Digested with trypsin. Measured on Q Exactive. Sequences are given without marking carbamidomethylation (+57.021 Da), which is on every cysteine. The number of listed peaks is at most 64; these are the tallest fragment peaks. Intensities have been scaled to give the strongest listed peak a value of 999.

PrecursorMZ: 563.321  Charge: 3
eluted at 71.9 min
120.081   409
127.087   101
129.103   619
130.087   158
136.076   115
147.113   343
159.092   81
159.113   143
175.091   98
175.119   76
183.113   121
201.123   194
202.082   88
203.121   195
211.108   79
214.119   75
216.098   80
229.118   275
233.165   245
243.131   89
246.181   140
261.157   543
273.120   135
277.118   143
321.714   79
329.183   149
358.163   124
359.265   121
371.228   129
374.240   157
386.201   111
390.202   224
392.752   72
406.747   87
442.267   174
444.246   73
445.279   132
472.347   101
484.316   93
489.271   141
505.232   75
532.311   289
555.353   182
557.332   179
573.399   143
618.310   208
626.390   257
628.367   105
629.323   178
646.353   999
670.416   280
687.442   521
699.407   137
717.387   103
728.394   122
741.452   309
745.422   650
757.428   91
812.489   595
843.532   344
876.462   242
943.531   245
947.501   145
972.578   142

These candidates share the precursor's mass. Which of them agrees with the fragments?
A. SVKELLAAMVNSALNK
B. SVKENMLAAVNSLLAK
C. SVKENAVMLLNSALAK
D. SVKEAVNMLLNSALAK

A, namely SVKELLAAMVNSALNK.

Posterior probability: 0.99
Ions assigned:
129.10: y1-H2O
130.09: y1-NH3
147.11: y1
159.11: a2
202.08: internal NS
214.12: internal VN
243.13: internal EL
261.16: y2
273.12: internal NSA
371.23: b7++
374.24: y3
386.20: internal NSAL
406.75: b8++
444.25: b4
445.28: y4
484.32: internal KELL
532.31: y5
557.33: b5
629.32: y6-NH3
646.35: y6
670.42: b6
728.39: y7-NH3
741.45: b7
745.42: y7
812.49: b8
876.46: y8
943.53: b9
947.50: y9